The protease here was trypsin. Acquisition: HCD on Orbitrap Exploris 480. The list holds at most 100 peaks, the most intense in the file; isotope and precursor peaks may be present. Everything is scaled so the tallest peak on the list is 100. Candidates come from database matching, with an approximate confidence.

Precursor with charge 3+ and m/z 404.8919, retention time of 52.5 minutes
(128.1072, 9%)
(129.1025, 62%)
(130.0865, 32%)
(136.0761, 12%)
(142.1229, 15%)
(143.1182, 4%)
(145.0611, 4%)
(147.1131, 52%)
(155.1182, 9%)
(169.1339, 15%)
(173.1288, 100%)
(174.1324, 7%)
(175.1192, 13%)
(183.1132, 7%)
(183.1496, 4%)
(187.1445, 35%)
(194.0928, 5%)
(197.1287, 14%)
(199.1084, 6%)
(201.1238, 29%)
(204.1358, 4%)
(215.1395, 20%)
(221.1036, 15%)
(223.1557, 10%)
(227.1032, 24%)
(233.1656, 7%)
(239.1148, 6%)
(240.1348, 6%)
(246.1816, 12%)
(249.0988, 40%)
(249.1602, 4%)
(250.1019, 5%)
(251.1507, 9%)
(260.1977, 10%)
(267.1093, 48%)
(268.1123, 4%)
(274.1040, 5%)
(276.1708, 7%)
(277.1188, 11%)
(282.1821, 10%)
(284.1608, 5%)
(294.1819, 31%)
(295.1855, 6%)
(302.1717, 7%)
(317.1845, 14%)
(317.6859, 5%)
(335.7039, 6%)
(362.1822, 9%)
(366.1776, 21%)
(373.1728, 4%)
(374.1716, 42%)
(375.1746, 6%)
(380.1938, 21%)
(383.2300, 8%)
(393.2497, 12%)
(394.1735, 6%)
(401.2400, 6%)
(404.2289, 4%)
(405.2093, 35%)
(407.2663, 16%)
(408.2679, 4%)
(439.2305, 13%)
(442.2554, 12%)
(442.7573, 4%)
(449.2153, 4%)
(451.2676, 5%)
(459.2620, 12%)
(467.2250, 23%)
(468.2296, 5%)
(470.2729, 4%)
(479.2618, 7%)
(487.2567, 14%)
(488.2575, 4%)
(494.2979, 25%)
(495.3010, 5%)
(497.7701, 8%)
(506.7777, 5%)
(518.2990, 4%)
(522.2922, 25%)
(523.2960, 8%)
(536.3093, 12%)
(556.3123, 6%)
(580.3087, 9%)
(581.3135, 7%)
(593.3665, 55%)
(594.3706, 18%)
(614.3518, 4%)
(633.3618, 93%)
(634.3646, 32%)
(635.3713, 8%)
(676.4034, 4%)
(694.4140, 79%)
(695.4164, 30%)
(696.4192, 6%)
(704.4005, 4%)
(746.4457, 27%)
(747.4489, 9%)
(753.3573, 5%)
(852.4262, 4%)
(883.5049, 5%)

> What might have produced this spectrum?
1. TVEHIPEFIK (confidence 99%)

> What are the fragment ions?
129.1025 y1-H2O | 130.0865 y1-NH3 | 147.1131 y1 | 173.1288 a2 | 174.1324 a2 isotope | 183.1132 b2-H2O | 201.1238 b2 | 204.1358 y3++ | 260.1977 y2 | 302.1717 a3 | 317.1845 y5++ | 317.6859 y5++ isotope | 362.1822 int EHI-H2O | 366.1776 int VEH | 374.1716 int PEF | 375.1746 int PEF isotope | 380.1938 int EHI | 407.2663 y3 | 408.2679 y3 isotope | 439.2305 a4 | 442.2554 y7++ | 442.7573 y7++ isotope | 449.2153 b4-H2O | 467.2250 b4 | 468.2296 b4 isotope | 479.2618 int VEHI | 487.2567 int IPEF | 488.2575 int IPEF isotope | 497.7701 y8-H2O++ | 506.7777 y8++ | 518.2990 y4-H2O | 536.3093 y4 | 556.3123 y9++ | 580.3087 b5 | 633.3618 y5 | 634.3646 y5 isotope | 635.3713 y5 2nd isotope | 746.4457 y6 | 747.4489 y6 isotope | 883.5049 y7

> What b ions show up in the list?
b2, b4 and b5.

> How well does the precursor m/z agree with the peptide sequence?
The calculated value is m/z 404.8923, and the resulting error is -0.9 ppm.

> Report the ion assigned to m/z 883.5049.
The ion at m/z 883.5049 is y7, corresponding to the last 7 residues (HIPEFIK), charge 1+.